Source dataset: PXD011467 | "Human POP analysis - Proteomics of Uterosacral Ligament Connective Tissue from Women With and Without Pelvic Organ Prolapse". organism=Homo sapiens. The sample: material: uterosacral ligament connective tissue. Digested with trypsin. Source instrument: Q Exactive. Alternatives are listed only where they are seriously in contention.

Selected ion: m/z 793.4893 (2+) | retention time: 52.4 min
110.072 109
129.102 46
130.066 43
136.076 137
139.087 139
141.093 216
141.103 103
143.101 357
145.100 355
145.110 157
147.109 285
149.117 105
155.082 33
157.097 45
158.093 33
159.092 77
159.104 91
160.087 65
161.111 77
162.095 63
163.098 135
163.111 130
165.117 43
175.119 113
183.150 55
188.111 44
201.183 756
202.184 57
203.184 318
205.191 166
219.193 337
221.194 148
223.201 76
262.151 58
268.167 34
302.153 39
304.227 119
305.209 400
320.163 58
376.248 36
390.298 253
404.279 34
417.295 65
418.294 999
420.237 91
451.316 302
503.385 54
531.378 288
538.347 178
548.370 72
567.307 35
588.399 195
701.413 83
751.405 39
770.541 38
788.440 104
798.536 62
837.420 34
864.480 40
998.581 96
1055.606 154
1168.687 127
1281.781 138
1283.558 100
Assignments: 451.316 (y1 +K[iTRAQ8plex]) | 538.347 (y2 +S) | 701.413 (y3 +Y) | 788.440 (y4 +S) | 998.581 (y6 +PL) | 1055.606 (y7 +G) | 1168.687 (y8 +L) | 418.294 (b1 +[iTRAQ8plex]-I) | 531.378 (b2 +L) | 588.399 (b3 +G) | 798.536 (b5 +PL) | 390.298 (a1) | 503.385 (a2) | 770.541 (a5) | 268.167 (internal LGP) | 136.076 (imm. Y) | 305.209 (whole tag)
ID: [iTRAQ8plex]-ILGPLSYSK[iTRAQ8plex] (prob. 99%)
Calculated monoisotopic mass: 1584.9701 Da
Explained intensity: 38%
Cleavages seen: 7 of 8
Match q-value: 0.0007
Protein match: Lumican (LUM, P51884)
Position in protein: 297-305
Taxon: Homo sapiens